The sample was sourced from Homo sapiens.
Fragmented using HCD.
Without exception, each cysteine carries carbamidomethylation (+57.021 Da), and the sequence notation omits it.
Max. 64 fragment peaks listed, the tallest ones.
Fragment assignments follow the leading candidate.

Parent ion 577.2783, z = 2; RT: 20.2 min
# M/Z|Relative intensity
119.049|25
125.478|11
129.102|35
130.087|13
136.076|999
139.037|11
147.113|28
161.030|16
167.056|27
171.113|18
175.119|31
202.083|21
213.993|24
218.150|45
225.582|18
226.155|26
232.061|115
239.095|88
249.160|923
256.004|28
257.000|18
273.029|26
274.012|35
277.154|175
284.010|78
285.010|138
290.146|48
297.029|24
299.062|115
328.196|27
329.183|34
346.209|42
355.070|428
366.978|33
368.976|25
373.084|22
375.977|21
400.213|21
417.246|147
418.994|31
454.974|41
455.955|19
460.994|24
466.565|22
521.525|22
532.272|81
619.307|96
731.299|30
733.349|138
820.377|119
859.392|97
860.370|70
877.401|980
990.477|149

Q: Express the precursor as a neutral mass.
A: Multiplying (m/z − 1.00728) by 2 gives a neutral mass of 1152.542 Da.

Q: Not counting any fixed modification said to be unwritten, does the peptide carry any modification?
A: None.

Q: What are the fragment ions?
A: 147.113 -> y1, 218.150 -> y2, 346.209 -> y3, 417.246 -> y4, 532.272 -> y5, 619.307 -> y6, 733.349 -> y7, 820.377 -> y8, 877.401 -> y9, 990.477 -> y10, 277.154 -> b2, 129.102 -> y1-H2O, 130.087 -> y1-NH3, 328.196 -> y3-H2O, 329.183 -> y3-NH3, 400.213 -> y4-NH3, 859.392 -> y9-H2O, 860.370 -> y9-NH3, 249.160 -> a2, 171.113 -> internal LG, 202.083 -> internal SN, 136.076 -> Imm-Y

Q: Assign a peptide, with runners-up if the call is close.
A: YLGSNSDAQAK
Posterior probability: 0.99